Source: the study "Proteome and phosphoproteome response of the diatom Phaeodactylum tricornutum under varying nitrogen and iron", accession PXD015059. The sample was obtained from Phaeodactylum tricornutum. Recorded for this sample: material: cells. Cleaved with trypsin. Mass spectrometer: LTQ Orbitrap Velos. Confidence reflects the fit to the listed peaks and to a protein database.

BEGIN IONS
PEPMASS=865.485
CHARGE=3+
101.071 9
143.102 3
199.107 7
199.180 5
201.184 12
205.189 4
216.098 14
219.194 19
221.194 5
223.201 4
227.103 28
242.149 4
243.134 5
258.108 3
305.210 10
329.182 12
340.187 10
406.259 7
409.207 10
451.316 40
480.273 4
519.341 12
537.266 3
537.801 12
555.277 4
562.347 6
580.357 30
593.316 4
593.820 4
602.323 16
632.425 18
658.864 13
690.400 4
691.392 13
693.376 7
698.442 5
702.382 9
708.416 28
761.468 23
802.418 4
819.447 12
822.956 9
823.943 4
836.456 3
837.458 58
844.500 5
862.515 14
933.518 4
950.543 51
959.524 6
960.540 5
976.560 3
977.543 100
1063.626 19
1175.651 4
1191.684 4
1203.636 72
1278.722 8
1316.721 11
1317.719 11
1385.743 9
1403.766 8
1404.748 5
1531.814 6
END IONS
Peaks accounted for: 451.32: y1+ +K(+304.21), 580.36: y2+ +E, 708.42: y3+ +Q, 837.46: y4+ +E, 950.54: y5+ +I, 1063.63: y6+ +L, 1191.68: y7+ +Q, 1278.72: y8+ +S, 406.26: b1+ +(+304.21)-T, 519.34: b2+ +L, 632.43: b3+ +L, 761.47: b4+ +E, 862.52: b5+ +T, 977.54: b6+ +D, 1203.64: b8+ +PE, 1316.72: b9+ +L, 1531.81: b11+ +SQ, 562.35: y2-H2O+, 690.40: y3-H2O+, 691.39: y3-NH3+, 819.45: y4-H2O+, 933.52: y5-NH3+, 844.50: b5-H2O+, 959.52: b6-H2O+, 1385.74: b10-H2O+, 199.11: int. PE-CO, 216.10: int. SQ, 227.10: int. PE, 242.15: int. QL, 243.13: int. LE, 258.11: int. EQ, 329.18: int. LSQ, 340.19: int. PEL, 555.28: int. PELSQ, 101.07: Q immonium, 305.21: intact tag, 1317.72: b9+ M+1
ID: (+304.21)-TLLETDPELSQLIEQEK(+304.21) [0.99]
Monoisotopic mass: 2593.4312 Da
Share of listed intensity explained: 79%
Bond coverage: 15 of 16
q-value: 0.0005
Organism: Phaeodactylum tricornutum
Order not fixed by the main ion series: P7-E8